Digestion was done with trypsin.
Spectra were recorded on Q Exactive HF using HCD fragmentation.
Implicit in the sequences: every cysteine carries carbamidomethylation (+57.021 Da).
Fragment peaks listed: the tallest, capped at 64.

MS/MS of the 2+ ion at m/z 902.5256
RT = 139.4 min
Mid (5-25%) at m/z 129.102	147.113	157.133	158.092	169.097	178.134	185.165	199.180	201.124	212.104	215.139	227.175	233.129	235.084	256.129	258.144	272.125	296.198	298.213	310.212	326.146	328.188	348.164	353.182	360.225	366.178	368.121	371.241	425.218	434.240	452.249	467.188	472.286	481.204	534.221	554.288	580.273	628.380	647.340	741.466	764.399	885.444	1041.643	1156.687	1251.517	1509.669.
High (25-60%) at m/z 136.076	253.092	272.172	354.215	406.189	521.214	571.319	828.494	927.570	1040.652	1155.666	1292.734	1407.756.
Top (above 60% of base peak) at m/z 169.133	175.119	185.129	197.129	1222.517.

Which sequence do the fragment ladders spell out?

The precursor appears at m/z 902.5256 with charge 2+; its neutral mass is 1803.037 Da.

Starting from water plus a proton (19.018), the y series reads from the C-terminus:
y1 175.119: +156.101 = R
y3 371.241: +196.122 = possibly P + V
y4 472.286: +101.045 = T
y 628.380: +156.094 = possibly R, or G + V
y 741.466: +113.086 = L/I
y 828.494: +87.028 = S
y 927.570: +99.076 = V
y 1040.652: +113.082 = L/I
y 1155.666: +115.014 = D
y 1292.734: +137.068 = H
y 1407.756: +115.022 = D
MH+ - last y ion: 396.29 = residues left unassigned

b ladder (N-terminus first), start = proton (1.007):
b2 185.129: +184.122 = possibly A + L/I
b3 298.213: +113.084 = L/I
b 764.399: +466.186 = residues left unassigned

Joining the ladders at b 298.213 and y 1407.756: 99.08 = V

Result: (184.122 Da)LVDHDLVSL(156.094 Da)T(196.122 Da)R, incomplete where a mass is shown. Leu and Ile weigh the same, so both are written L.

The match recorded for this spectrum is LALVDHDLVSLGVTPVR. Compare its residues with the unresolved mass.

- LA: calculated 184.121, observed 184.122
- GV: calculated 156.090, observed 156.094
- PV: calculated 196.121, observed 196.122
Its calculated mass is 1803.025 Da, and the precursor gives 1803.037.

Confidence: very strong
Fragment ions:
a2	157.133
y1-NH3	158.092
y1	175.119
b2	185.129
int. SLG	258.144
b3	298.213
int. LVD	328.188
y3-NH3	354.215
int. HDL	366.178
int. DHD	368.121
y3	371.241
int. VDHD	467.188
y4	472.286
int. DHDL	481.204
y6	628.380
y7	741.466
b7	764.399
y8	828.494
y9	927.570
y10	1040.652
y11	1155.666
y12	1292.734
y13	1407.756